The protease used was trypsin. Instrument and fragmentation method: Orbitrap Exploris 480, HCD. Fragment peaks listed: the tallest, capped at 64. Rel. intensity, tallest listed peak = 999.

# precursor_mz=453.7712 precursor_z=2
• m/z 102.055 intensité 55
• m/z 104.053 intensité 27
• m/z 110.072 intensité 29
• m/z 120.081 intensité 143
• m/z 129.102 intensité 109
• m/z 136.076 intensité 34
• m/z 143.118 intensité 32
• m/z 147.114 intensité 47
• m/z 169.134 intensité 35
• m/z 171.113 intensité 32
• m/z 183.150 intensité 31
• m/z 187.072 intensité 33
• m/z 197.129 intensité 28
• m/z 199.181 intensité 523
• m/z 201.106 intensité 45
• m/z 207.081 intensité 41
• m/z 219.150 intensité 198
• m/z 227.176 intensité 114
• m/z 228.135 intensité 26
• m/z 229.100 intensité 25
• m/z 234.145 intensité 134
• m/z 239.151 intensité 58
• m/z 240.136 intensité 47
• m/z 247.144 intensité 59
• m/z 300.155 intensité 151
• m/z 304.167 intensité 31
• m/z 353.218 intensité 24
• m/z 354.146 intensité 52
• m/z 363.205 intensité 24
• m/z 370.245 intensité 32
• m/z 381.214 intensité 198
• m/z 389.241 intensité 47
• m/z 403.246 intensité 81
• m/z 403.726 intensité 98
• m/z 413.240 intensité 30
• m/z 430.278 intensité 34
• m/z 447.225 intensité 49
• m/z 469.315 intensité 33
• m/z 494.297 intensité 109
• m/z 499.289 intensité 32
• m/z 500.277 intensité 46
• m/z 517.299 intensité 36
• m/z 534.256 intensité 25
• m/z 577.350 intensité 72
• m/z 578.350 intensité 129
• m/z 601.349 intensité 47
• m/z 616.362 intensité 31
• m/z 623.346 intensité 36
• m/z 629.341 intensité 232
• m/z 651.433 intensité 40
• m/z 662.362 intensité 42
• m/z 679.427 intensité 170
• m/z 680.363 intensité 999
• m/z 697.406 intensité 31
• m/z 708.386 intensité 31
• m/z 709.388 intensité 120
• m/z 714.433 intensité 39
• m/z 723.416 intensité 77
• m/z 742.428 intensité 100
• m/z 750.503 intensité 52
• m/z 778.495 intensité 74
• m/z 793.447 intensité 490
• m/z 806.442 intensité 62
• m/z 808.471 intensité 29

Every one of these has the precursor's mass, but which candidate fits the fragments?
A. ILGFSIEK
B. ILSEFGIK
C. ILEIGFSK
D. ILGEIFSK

D, i.e. ILGEIFSK. The b and y ions that match come to 6 for A, 4 for B, 6 for C and 9 for D.

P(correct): 0.99
Interpreted peaks: 147.114 [y1]; 234.145 [y2]; 381.214 [y3]; 494.297 [y4]; 623.346 [y5]; 680.363 [y6]; 793.447 [y7]; 227.176 [b2]; 413.240 [b4]; 129.102 [y1-18]; 363.205 [y3-18]; 199.181 [a2]; 143.118 [internal-LG-28]; 171.113 [internal-LG]; 187.072 [internal-GE]; 300.155 [internal-LGE]; 447.225 [internal-GEIF]; 102.055 [immonium E]; 120.081 [immonium F]